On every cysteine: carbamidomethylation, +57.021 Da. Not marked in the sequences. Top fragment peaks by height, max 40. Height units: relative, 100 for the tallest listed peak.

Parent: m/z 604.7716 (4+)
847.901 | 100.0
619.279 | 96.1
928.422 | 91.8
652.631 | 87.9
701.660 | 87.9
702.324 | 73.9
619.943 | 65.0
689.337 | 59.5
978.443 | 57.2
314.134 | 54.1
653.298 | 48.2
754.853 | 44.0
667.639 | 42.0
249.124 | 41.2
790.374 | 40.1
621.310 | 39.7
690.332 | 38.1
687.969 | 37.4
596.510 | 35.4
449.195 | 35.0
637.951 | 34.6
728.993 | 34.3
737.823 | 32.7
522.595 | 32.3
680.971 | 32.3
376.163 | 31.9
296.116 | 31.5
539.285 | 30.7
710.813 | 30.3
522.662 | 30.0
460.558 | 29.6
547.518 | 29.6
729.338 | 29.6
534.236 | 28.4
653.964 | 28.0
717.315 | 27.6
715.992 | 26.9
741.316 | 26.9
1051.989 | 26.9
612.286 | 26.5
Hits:
* [+42.0106]-GDVFTCSVMHEALHNHYTQK	outside chance, 25%
Measured neutral mass: 2415.057 Da
Labelled peaks: 539.29 (y4) | 790.37 (y6 +NH) | 689.34 (y11++) | 754.85 (y12++ +M) | 847.90 (y14++ +SV) | 978.44 (y16++ +TC) | 652.63 (y16+++) | 1051.99 (y17++ +F) | 701.66 (y17+++) | 314.13 (b3 +[+42.0106]-GDV) | 680.97 (b17+++) | 612.29 (y10-NH3++)

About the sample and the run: The biological material was derived from Homo sapiens. Recorded for this sample: strain: HIEC-6; treatment: anti-Golm1 (GP73) antibody pull-down; extract: immunoprecipitation. The proteins had been digested by trypsin. The spectra were recorded on Bruker Daltonics timsTOF series.